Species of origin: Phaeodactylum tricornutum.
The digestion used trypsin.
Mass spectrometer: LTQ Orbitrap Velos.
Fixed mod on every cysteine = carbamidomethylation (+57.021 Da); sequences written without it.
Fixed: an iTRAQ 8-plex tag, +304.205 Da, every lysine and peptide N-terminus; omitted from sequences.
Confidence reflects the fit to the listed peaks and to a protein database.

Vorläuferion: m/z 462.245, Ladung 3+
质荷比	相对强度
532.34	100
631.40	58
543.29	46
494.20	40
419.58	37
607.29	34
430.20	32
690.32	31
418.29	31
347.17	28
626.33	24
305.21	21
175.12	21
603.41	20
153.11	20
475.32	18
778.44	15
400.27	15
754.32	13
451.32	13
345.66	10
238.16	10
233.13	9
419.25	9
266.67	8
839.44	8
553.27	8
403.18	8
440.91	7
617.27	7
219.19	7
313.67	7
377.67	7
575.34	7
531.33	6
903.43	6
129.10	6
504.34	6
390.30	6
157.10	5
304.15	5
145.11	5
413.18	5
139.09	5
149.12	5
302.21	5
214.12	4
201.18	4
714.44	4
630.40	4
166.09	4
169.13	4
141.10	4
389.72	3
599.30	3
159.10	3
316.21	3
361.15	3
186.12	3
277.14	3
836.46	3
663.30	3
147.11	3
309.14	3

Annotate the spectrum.
ion	m/z
internal GV-CO	129.10
internal GV	157.10
y_1	175.12
internal GGV	214.12
y_5²⁺	304.15
y_6-CH4SO²⁺	345.66
y_3	347.17
internal GGVM[Oxidation]	361.15
y_6²⁺	377.67
a_1	390.30
b_1	418.29
y_4-CH4SO	430.20
parent-CH4SO³⁺	440.91
b_2	475.32
y_4	494.20
a_3	504.34
b_3	532.34
y_5-CH4SO	543.29
a_4	603.41
y_5	607.29
b_4	631.40
y_6-CH4SO	690.32
b_5-CH4SO	714.44
y_6	754.32
b_5	778.44
y_9-CH4SO	903.43

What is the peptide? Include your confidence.
1. IGGVM[Oxidation]IM[Oxidation]GDR (prob. 99%)

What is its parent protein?
Mg-protoporphyrin IX chelatase (chlI, A0A6B9XTZ5), residues 38 to 47.

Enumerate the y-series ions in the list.
y1, y3, y4, y5 and y6.